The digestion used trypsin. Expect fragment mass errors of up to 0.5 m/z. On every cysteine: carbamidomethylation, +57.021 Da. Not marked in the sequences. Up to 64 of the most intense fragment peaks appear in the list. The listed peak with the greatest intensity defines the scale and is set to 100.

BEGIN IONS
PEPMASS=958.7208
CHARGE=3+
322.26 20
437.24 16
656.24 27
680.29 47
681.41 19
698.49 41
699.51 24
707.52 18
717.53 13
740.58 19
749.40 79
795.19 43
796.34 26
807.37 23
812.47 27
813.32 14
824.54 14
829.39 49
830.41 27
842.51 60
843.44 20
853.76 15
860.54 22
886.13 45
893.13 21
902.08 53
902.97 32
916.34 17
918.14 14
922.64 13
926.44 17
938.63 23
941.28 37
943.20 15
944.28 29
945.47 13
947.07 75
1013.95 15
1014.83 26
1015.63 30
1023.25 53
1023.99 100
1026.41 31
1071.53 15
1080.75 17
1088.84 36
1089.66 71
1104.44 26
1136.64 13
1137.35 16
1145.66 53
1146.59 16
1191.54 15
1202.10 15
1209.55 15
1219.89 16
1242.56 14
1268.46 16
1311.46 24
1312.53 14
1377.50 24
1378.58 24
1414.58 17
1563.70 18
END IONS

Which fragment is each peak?
y(2) = 322.26, y(3) = 437.24, y(12)^2 = 656.24, y(6) = 680.29, y(6) isotope = 681.41, b(6) = 698.49, b(6) isotope = 699.51, y(14)^2 = 749.40, y(7) = 795.19, y(7) isotope = 796.34, b(7) = 829.39, b(7) isotope = 830.41, y(15)^2 = 842.51, y(16)^2 = 886.13, b(8)-H2O = 926.44, b(8) = 944.28, b(8) isotope = 945.47, y(18)^2 = 1023.25, y(9) = 1026.41, y(19)^2 = 1088.84, b(9) = 1104.44, y(20)^2 = 1145.66, b(10) = 1191.54, y(21)^2 = 1209.55, y(12) = 1311.46, y(12) isotope = 1312.53, b(11) = 1377.50, b(11) isotope = 1378.58, b(13) = 1563.70

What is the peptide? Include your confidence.
LSQQQLMDCSWGEGNNACDGGEDFR - 99%